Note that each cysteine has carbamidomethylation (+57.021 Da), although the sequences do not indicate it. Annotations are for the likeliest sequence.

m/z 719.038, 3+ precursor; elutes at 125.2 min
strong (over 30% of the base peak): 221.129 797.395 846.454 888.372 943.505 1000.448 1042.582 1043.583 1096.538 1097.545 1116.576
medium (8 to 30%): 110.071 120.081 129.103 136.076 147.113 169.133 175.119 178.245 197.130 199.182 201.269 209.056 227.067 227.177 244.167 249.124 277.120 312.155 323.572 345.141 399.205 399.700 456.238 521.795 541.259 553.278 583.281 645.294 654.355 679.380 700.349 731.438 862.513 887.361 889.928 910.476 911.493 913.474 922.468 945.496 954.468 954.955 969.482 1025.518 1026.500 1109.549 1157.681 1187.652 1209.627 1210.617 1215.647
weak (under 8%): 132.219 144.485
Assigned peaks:
1043.583	y9+i
1042.582	y9
1000.448	b8
846.454	y7
887.361	b7
521.795	y9²⁺
136.076	imm. Y
147.113	y1
129.103	y1-H2O
731.438	y6
Potential peptides:
#1 YKDMDYAILPVDTQLIEK, 90%
Elemental formula: C98H155N21O31S | Calculated mass: 2154.0919 Da | Bond coverage: 6 of 17 | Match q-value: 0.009 | Species: Caenorhabditis elegans | Observed mass: 2154.092 Da | Order not fixed by the main ion series: Y1-A7, P10-V11, T13-E17

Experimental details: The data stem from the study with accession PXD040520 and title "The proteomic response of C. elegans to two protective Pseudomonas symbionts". The sample was taken from Caenorhabditis elegans. Recorded for this sample: material: whole body; genotype: wild type; treatment: Escherichia coli OP50 (control); time: 12 h post L4 (young adult); medium: peptone-free medium plates. Protease for the digest: trypsin. The spectra come from Orbitrap Fusion Lumos, and fragmentation was by HCD.